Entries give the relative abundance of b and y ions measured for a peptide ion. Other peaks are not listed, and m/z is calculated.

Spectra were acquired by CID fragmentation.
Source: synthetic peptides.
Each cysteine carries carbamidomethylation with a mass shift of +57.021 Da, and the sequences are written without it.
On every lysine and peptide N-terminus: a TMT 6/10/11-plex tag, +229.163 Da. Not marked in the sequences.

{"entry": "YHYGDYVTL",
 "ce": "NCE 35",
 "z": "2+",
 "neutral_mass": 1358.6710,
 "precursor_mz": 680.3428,
 "x": [233.150, 433.206, 514.737, 530.292, 564.272, 614.795, 693.356, 750.377, 830.393, 865.404, 1028.468, 1127.536],
 "y": [3, 27, 100, 9, 98, 31, 4, 2, 2, 11, 10, 17],
 "label": ["y2+", "b5++", "b6++", "b2+", "b7++", "b8++", "b3+", "b4+", "y7+", "b5+", "b6+", "b7+"]}

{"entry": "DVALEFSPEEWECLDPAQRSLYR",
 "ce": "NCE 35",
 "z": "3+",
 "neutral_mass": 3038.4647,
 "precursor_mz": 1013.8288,
 "x": [345.197, 444.266, 451.266, 495.778, 515.303, 538.298, 628.387, 689.848, 757.429, 847.409, 904.498, 976.452, 990.548, 991.530, 1068.494, 1088.583, 1142.029, 1206.550, 1217.625, 1218.659, 1251.594, 1263.092, 1295.110, 1298.610, 1346.668, 1348.145, 1433.184, 1532.747, 1661.790],
 "y": [7, 7, 1, 100, 10, 6, 9, 9, 17, 11, 12, 1, 17, 25, 4, 3, 16, 7, 4, 4, 2, 8, 2, 10, 8, 9, 6, 1, 3],
 "label": ["b1+", "b2+", "y3+", "y8++", "b3+", "y4+", "b4+", "y11++", "b5+", "y13++", "b6+", "y15++", "y8+", "b7+", "y17++", "b8+", "y18++", "y19++", "b9+", "y10+", "b19++", "y20++", "b20++", "y21++", "b10+", "y22++", "b22++", "b11+", "b12+"]}

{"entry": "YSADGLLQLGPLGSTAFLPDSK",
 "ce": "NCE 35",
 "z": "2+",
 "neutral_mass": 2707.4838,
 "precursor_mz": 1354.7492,
 "x": [393.234, 463.308, 480.266, 551.303, 578.335, 666.330, 675.387, 723.351, 788.472, 836.435, 935.540, 937.035, 949.519, 1006.577, 1077.578, 1107.625, 1158.636, 1190.662, 1194.657, 1247.683, 1251.678, 1364.762, 1457.820, 1461.815, 1514.842, 1518.837, 1601.874, 1631.921, 1702.921, 1759.979, 1773.958, 1873.063, 1921.027, 1986.147],
 "y": [2, 51, 5, 6, 4, 95, 95, 24, 30, 50, 23, 8, 52, 19, 97, 17, 1, 79, 15, 46, 37, 3, 22, 47, 10, 100, 8, 38, 6, 14, 11, 13, 22, 1],
 "label": ["b1+", "y2+", "b2+", "b3+", "y3+", "b4+", "y4+", "b5+", "y5+", "b6+", "y6+", "y16++", "b7+", "y7+", "b8+", "y8+", "y21++", "b9+", "y9+", "b10+", "y10+", "y11+", "b12+", "y12+", "b13+", "y13+", "b14+", "y14+", "b15+", "y15+", "b16+", "y16+", "b17+", "y17+"]}

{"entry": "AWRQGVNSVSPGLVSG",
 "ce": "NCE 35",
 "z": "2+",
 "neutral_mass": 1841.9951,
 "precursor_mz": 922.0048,
 "x": [301.207, 487.287, 529.298, 564.809, 614.343, 616.330, 643.388, 657.859, 706.386, 715.398, 734.897, 771.446, 791.439, 802.430, 828.468, 840.973, 884.489, 927.536, 1041.579, 1128.611, 1200.622, 1227.680, 1314.712, 1356.723, 1468.786, 1542.802, 1581.870],
 "y": [2, 2, 22, 6, 9, 10, 6, 24, 2, 1, 43, 3, 98, 2, 2, 100, 31, 4, 6, 4, 4, 31, 53, 3, 2, 4, 4],
 "label": ["b1+", "b2+", "y6+", "b8++", "b9++", "y7+", "b3+", "b10++", "b11++", "y8+", "b12++", "b4+", "b13++", "y9+", "b5+", "b14++", "b15++", "b6+", "b7+", "b8+", "y13+", "b9+", "b10+", "y14+", "b12+", "y15+", "b13+"]}